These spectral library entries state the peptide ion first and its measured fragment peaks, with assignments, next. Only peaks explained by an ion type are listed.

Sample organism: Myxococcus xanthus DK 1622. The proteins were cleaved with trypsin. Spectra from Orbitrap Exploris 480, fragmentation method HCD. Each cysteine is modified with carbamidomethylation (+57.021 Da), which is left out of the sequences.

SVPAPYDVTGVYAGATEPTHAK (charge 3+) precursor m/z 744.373
376.151	23	PYD internal
456.232	21	y9++
475.216	18	PYDV internal
544.239	19	PAPYD internal
553.311	53	y5
573.284	22	y11++
643.305	18	PAPYDV internal
682.342	38	y6
783.394	48	y7
854.432	22	y8
893.445	13	y9-H2O
911.456	100	y9
938.960	67	y18++
974.462	15	y19++
982.494	51	y10
1023.005	41	y20++
1145.554	48	y11
1301.650	19	y13
Reliability: confident, 99%